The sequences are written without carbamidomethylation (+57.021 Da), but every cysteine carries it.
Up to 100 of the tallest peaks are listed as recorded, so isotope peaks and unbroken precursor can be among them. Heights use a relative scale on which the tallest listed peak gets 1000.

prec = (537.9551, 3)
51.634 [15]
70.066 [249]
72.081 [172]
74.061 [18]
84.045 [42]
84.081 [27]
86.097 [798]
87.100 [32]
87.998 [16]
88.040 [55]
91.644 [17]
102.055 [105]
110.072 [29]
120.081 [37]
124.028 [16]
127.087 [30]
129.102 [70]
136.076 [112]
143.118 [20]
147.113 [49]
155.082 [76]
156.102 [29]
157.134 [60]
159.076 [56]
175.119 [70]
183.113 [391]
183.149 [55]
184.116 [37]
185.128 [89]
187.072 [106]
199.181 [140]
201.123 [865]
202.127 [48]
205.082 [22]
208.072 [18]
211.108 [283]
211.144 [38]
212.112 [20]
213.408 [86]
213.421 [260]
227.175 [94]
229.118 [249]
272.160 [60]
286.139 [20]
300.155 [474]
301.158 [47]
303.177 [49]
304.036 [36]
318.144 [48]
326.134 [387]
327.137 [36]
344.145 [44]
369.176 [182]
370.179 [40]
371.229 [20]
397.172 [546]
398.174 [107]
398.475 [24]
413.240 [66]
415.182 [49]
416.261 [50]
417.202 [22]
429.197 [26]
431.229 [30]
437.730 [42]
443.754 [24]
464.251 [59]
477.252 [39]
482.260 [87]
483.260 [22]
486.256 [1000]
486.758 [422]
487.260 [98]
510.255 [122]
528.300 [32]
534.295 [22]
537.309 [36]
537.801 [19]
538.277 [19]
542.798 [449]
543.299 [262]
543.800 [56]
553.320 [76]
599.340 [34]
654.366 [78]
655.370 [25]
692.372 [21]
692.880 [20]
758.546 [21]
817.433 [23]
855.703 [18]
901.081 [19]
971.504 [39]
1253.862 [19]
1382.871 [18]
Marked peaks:
70.07,Imm-P
72.08,Imm-V
74.06,Imm-T
84.05,Imm-E-H2O
86.10,Imm-L/I
87.10,Imm-L/I 13C
88.04,Imm-D
102.06,a(1)
110.07,Imm-H
127.09,internal PG-CO
136.08,Imm-Y
155.08,internal PG
157.13,internal AI-CO
159.08,internal DA-CO
175.12,y(1)
183.15,internal LP-CO
185.13,internal AI
187.07,internal DA
199.18,internal IL-CO
201.12,a(2)
202.13,a(2) 13C
211.11,b(2)-H2O
211.14,internal LP
212.11,b(2)-H2O 13C
227.18,internal IL
229.12,b(2)
286.14,internal VDA
300.16,internal DAI
301.16,internal DAI 13C
303.18,y(2)
318.14,internal PGY
326.13,b(3)-H2O
327.14,b(3)-H2O 13C
344.15,b(3)
397.17,b(4)-H2O
398.17,b(4)-H2O 13C
413.24,internal DAIL
415.18,b(4)
416.26,y(3)
431.23,internal LPGY
437.73,y(7)^2
477.25,y(8)-H2O^2
486.26,y(8)^2
486.76,y(8)^2 13C
487.26,y(8)^2 13C2
510.26,b(5)-H2O
542.80,y(9)^2
543.30,y(9)^2 13C
543.80,y(9)^2 13C2
553.32,y(4)
599.34,y(10)^2
654.37,y(5)
655.37,y(5) 13C
692.37,y(12)^2
692.88,y(12)^2 13C
817.43,y(6)
971.50,y(8)
Suggested sequence: EVDAILPGYTHLQR
Confidence: 0.99
Mods: none
Theoretical neutral mass: 1610.8417 Da
Precursor error: +1.1 ppm
Cleavages seen: 12 of 13
Protein match: Argininosuccinate lyase (CNAG_02825, J9VHI3)
Species: Cryptococcus neoformans
Order not fixed by the main ion series: E1-V2

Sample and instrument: The sample analysed here came from Cryptococcus neoformans VNI. Proteolysis was carried out with trypsin. Acquisition instrument: Q Exactive HF.